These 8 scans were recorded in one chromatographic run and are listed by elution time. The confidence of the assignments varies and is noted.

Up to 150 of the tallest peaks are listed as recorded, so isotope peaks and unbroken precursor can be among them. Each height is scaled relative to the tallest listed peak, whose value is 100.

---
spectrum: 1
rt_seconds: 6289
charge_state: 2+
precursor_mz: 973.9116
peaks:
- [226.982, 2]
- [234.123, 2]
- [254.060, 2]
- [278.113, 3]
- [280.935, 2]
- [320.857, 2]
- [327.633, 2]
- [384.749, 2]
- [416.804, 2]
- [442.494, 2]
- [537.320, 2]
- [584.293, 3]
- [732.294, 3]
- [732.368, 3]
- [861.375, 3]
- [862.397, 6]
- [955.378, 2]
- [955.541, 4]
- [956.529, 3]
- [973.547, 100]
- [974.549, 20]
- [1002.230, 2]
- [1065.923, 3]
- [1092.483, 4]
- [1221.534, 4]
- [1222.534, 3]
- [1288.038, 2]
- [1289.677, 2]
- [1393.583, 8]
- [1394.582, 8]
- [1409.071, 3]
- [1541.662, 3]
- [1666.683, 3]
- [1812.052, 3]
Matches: {"AGYNFGDETEMFSQHGR as its M+1 isotope": "probable, 90%"}
Intensity explained: 17%; Bonds covered: 6 of 16; Order not shown by the fragments: A1-F5, G6-D7, M11-F12, S13-R17
Fragment ions: 584.293 (y5); 862.397 (y7); 1092.483 (y9); 1221.534 (y10); 1393.583 (y12); 955.378 (b9); 1222.534 (y10 isotope); 1394.582 (y12 isotope)

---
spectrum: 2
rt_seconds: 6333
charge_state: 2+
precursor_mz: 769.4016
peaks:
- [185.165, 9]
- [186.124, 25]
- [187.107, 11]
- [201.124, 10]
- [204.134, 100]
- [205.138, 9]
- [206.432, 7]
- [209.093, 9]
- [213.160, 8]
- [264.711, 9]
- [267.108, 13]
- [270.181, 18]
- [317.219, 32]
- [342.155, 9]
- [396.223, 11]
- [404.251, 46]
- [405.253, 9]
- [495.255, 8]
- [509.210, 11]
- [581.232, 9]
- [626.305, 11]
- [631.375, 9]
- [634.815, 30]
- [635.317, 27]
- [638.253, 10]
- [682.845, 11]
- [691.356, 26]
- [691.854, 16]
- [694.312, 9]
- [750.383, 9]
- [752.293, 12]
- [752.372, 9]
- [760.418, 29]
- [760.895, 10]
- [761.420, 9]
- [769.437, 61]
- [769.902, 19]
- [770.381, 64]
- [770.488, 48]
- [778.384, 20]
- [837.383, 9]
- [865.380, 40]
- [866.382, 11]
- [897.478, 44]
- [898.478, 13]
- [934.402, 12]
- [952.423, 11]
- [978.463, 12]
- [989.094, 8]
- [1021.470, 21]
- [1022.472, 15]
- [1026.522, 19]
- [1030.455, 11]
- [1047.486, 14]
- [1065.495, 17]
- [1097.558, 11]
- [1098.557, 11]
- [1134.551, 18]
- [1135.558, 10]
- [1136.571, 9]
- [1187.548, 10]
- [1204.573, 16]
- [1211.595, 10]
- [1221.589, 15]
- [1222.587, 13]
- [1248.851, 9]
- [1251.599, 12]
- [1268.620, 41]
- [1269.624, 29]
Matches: {"GVIGNAEHENISLGK": "confident, 99%"}
Precursor error: -0.6 ppm; Intensity explained: 62%; Bonds covered: 12 of 14; Order not shown by the fragments: G1-V2, G14-K15
Fragment ions: 204.134 (y2); 317.219 (y3); 404.251 (y4); 631.375 (y6); 760.418 (y7); 897.478 (y8); 1026.522 (y9); 1097.558 (y10); 1211.595 (y11); 1268.620 (y12); 634.815 (y12++); 691.356 (y13++); 270.181 (b3); 778.384 (b8); 1021.470 (b10); 1134.551 (b11); 1221.589 (b12); 186.124 (y2-H2O); 187.107 (y2-NH3); 1251.599 (y12-NH3); 626.305 (y12-NH3++); 682.845 (y13-NH3++); 495.255 (b6-NH3); 760.895 (p-NH3++); 185.165 (VI-CO internal); 201.124 (IS internal); 213.160 (VI internal); 267.108 (EH internal); 205.138 (y2 isotope); 405.253 (y4 isotope); 635.317 (y12++ isotope); 691.854 (y13++ isotope); 761.420 (y7 isotope); 898.478 (y8 isotope); 1022.472 (b10 isotope); 1098.557 (y10 isotope); 1135.558 (b11 isotope); 1136.571 (b11 2nd isotope); 1222.587 (b12 isotope); 1269.624 (y12 isotope)

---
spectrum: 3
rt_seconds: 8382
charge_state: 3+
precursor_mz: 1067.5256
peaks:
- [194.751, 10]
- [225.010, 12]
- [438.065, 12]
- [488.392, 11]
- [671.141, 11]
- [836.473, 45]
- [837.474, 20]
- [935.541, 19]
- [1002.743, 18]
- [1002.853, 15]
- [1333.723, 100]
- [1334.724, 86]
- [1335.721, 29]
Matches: {"FADQVYHM[+15.9949]PEDGLYAIPTAEVPVTNLHR as its M+1 isotope": "possible, 60%"}
Fragment ions: 836.473 (y7); 935.541 (y8); 1333.723 (y12); 837.474 (y7 isotope); 1334.724 (y12 isotope); 1335.721 (y12 2nd isotope)

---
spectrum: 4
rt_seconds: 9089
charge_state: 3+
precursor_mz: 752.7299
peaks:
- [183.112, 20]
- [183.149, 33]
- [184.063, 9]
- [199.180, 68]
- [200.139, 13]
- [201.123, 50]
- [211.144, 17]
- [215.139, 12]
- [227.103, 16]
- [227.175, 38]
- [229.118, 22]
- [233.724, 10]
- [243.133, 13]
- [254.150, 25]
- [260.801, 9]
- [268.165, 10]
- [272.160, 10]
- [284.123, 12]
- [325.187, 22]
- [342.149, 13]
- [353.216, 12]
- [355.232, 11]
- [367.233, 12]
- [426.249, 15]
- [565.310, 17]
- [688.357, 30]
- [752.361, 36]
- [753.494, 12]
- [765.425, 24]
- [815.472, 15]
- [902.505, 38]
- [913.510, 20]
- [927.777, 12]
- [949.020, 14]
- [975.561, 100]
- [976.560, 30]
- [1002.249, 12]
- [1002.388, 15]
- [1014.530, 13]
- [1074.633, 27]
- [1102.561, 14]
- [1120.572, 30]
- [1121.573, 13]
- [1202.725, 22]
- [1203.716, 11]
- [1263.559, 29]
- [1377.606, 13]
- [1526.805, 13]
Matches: {"EVMATSYDGVKVPLSLIYNR as its M+1 isotope": "probable, 90%"}
Intensity explained: 30%; Bonds covered: 6 of 19; Order not shown by the fragments: E1-V2, M3-V10, P13-L14, S15-L16, I17-R20
Fragment ions: 565.310 (y4); 765.425 (y6); 975.561 (y8); 1074.633 (y9); 1202.725 (y10); 229.118 (b2); 342.149 (b3-H2O); 201.123 (a2); 976.560 (y8 isotope)

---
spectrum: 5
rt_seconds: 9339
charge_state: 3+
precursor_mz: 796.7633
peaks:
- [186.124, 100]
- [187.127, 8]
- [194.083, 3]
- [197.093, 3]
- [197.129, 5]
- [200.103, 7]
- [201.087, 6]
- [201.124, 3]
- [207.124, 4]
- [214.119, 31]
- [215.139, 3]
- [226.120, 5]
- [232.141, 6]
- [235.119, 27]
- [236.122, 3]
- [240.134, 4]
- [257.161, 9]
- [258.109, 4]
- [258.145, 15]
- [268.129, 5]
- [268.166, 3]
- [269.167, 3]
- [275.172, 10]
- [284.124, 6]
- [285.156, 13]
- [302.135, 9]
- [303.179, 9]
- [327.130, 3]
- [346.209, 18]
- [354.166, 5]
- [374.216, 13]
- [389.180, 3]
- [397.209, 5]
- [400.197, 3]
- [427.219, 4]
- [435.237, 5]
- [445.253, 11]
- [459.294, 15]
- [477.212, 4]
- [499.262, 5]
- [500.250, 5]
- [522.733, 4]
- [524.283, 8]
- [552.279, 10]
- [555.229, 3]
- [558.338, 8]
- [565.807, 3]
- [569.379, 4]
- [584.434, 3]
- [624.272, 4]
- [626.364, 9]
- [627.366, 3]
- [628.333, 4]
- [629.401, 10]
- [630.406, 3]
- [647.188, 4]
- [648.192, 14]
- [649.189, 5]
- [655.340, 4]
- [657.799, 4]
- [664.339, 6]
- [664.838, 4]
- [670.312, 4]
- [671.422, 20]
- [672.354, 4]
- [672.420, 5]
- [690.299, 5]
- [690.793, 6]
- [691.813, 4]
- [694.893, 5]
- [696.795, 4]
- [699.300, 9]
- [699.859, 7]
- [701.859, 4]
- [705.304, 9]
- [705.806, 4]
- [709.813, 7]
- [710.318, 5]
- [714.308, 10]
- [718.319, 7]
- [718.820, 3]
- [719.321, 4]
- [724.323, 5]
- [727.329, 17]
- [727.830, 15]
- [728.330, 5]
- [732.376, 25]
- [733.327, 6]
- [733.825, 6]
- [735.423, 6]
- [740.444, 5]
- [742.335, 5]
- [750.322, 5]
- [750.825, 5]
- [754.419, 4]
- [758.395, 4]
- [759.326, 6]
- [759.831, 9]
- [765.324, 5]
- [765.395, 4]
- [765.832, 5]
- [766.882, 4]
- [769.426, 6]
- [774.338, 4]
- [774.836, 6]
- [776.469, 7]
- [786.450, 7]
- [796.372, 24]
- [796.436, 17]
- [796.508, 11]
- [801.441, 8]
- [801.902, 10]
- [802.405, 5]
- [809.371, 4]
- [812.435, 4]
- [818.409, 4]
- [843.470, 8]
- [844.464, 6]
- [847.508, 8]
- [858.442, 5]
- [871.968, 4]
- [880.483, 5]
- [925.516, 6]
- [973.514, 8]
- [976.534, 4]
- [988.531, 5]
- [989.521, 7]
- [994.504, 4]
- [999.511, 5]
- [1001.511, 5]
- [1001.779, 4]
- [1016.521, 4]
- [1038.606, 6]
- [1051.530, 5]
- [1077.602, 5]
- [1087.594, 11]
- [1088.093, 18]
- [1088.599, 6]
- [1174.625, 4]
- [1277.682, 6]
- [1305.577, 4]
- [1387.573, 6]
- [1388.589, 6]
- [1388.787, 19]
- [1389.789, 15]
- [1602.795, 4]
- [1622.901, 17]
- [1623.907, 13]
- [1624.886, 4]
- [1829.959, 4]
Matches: {"NVAETIHPHPTLTEAFGILAQK as its M+1 isotope": "confident, 99%"}
Intensity explained: 37%; Bonds covered: 13 of 21; Order not shown by the fragments: N1-V2, E4-I6, P8-H9, P10-L12, G17-I18, Q21-K22
Fragment ions: 275.172 (y2); 346.209 (y3); 459.294 (y4); 629.401 (y6); 776.469 (y7); 847.508 (y8); 976.534 (y9); 1077.602 (y10); 1388.787 (y13); 694.893 (y13++); 1622.901 (y15); 880.483 (y16++); 1087.594 (y20++); 214.119 (b2); 285.156 (b3); 628.333 (b6); 765.395 (b7); 999.511 (b9); 500.250 (b9++); 258.145 (y2-NH3); 754.419 (y14-H2O++); 871.968 (y16-NH3++); 197.093 (b2-NH3); 268.129 (b3-NH3); 186.124 (a2); 257.161 (a3); 796.436 (p+++); 284.124 (AET-H2O internal); 302.135 (AET internal); 187.127 (a2 isotope); 630.406 (y6 isotope); 1088.093 (y20++ isotope); 1088.599 (y20++ 2nd isotope); 1389.789 (y13 isotope); 1623.907 (y15 isotope)

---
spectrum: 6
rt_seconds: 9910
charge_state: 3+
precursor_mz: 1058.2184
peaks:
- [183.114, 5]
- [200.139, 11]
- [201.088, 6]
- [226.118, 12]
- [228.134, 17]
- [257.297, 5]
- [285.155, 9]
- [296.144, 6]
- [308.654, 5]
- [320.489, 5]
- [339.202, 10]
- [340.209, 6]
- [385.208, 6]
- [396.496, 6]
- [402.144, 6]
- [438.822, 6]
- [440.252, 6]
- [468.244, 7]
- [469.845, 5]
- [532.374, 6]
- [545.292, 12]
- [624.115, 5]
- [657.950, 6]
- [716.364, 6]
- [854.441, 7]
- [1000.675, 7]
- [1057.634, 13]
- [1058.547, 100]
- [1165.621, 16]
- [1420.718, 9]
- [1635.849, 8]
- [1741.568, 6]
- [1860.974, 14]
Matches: {"NLGVTEAEIAAELPQIEVEPTLTAHPTEAK as its M+1 isotope": "possible, 60%"}
Fragment ions: 545.292 (y5); 854.441 (y8); 1165.621 (y11); 1635.849 (y15); 1860.974 (y17); 228.134 (b2); 285.155 (b3); 468.244 (b5-NH3); 200.139 (a2); 201.088 (EA internal); 226.118 (PQ internal); 339.202 (LPQ internal); 385.208 (AEIA internal)

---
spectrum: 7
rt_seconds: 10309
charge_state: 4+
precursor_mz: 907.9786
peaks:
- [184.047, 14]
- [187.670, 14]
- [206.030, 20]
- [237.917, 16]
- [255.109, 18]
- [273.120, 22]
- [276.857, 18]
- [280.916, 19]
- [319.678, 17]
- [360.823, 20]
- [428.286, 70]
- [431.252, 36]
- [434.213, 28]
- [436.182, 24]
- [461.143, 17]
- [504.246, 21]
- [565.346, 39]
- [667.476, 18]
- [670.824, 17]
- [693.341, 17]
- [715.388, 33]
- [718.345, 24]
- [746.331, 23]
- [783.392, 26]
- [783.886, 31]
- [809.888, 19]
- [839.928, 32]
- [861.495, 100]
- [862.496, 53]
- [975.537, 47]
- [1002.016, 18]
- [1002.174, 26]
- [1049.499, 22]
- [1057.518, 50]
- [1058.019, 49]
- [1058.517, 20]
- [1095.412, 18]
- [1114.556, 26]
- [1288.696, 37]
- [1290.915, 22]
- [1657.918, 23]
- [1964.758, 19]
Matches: {"GTNYLIQQNHAKPVFSAEDILAELNPAQHPALK as its M+1 isotope": "probable, 90%"}
Intensity explained: 50%; Bonds covered: 8 of 32; Order not shown by the fragments: G1-N3, L5-D19, A22-L24, P26-Q28, P30-K33
Fragment ions: 428.286 (y4); 565.346 (y5); 861.495 (y8); 431.252 (y8++); 975.537 (y9); 1288.696 (y12); 273.120 (b3); 436.182 (b4); 1057.518 (b19++); 255.109 (b3-H2O); 434.213 (PAQH internal); 862.496 (y8 isotope); 1058.019 (b19++ isotope); 1058.517 (b19++ 2nd isotope)

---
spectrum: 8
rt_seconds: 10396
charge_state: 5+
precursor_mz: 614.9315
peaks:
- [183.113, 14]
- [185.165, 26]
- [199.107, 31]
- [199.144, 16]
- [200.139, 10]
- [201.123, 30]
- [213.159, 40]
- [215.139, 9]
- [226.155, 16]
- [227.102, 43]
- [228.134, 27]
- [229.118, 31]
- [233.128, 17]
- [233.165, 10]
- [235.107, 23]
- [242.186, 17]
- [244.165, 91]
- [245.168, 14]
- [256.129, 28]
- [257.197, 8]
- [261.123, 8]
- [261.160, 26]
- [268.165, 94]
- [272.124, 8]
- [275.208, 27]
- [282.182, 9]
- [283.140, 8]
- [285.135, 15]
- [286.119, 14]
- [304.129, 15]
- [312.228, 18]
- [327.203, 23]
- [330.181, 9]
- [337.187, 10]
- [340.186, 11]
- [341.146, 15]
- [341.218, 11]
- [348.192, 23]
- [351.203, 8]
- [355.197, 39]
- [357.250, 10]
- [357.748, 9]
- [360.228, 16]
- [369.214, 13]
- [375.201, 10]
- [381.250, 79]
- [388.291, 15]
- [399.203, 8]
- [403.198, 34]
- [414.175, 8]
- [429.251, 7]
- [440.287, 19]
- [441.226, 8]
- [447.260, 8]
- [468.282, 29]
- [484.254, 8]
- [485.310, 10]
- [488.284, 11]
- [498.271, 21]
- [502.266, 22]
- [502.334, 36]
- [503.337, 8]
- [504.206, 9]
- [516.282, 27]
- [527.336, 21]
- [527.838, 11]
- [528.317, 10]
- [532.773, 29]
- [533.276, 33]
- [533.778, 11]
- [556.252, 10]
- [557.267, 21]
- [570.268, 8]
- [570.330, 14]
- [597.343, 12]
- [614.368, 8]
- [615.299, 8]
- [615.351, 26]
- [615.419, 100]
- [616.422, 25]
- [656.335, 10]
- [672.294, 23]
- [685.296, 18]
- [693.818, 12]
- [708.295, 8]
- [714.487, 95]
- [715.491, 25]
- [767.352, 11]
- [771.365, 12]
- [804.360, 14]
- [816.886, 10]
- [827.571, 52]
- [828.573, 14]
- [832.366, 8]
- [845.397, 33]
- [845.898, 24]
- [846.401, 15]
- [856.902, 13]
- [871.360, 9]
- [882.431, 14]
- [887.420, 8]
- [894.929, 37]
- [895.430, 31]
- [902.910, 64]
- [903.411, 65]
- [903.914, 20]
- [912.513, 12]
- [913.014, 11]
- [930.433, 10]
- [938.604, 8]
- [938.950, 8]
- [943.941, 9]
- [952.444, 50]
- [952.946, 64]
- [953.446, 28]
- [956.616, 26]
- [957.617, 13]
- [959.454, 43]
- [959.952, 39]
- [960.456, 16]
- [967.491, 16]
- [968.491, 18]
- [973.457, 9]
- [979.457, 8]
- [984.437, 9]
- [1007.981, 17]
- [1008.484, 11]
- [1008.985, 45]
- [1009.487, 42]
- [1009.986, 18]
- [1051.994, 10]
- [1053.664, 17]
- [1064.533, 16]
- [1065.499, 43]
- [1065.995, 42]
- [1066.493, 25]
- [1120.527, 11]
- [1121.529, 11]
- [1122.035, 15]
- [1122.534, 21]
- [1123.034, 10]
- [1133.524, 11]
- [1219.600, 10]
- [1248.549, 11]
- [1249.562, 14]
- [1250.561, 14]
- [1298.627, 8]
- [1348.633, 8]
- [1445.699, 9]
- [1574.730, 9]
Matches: {"IDGVFHEFSTIDGVREDVPEIVLNLKK as its M+1 isotope": "probable, 90%"}
Intensity explained: 25%; Bonds covered: 11 of 26; Order not shown by the fragments: I1-D2, G3-T10, D12-D17, V22-L23
Fragment ions: 275.208 (y2); 388.291 (y3); 502.334 (y4); 714.487 (y6); 827.571 (y7); 956.616 (y8); 1053.664 (y9); 527.336 (y9++); 912.513 (y16++); 229.118 (b2); 1133.524 (b10); 959.454 (b17++); 1008.985 (b18++); 257.197 (y2-H2O); 485.310 (y4-NH3); 938.604 (y8-H2O); 1219.600 (b22-NH3++); 201.123 (a2); 272.124 (DGV internal); 327.203 (VLN internal); 340.186 (PEI internal); 341.218 (LNL internal); 414.175 (FHE internal); 440.287 (IVLN internal); 441.226 (GVFH internal); 503.337 (y4 isotope); 527.838 (y9++ isotope); 715.491 (y6 isotope); 828.573 (y7 isotope); 913.014 (y16++ isotope); 957.617 (y8 isotope); 959.952 (b17++ isotope); 960.456 (b17++ 2nd isotope); 1009.487 (b18++ isotope); 1009.986 (b18++ 2nd isotope)

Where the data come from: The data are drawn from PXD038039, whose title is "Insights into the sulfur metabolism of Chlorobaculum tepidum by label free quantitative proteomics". Species: Chlorobaculum tepidum TLS. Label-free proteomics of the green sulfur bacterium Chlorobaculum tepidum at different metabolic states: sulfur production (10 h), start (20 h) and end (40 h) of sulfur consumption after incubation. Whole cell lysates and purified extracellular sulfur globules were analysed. Conditions of this sample: material: whole cell lysate; time: 40 hours post incubation. Proteins were cut into peptides with trypsin. MS2 fragmentation method: HCD.